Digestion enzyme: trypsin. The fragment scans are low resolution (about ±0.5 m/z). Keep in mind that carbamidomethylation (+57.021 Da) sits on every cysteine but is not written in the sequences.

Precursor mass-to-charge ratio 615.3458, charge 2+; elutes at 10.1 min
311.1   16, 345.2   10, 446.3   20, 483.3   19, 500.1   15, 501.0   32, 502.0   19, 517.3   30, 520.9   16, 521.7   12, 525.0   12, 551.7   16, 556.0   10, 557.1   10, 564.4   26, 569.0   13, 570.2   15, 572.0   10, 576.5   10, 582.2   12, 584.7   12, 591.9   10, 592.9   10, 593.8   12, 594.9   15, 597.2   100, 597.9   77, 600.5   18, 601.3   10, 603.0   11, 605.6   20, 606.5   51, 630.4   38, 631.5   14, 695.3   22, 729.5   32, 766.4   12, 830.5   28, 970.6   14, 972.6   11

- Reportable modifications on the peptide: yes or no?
  No, none to report.

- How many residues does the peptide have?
  12 residues long.

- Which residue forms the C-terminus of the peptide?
  R, arginine.

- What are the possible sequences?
  EQAATVLATVAR - 99%

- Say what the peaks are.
  311.1 b3-H2O, 345.2 y3, 446.3 y4, 483.3 b5-H2O, 517.3 y5, 606.5 prec-H2O++, 630.4 y6, 631.5 y6 isotope, 695.3 b7-H2O, 729.5 y7, 766.4 b8-H2O, 830.5 y8, 972.6 y10

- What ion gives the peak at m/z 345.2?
  The peak at m/z 345.2 is y3: the last 3 residues (VAR), charge 1+.

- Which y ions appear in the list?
  y3, y4, y5, y6, y7, y8 and y10.

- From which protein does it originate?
  Methylcrotonoyl-CoA carboxylase beta chain, mitochondrial (Mccc2, Q3ULD5), residues 476 to 487.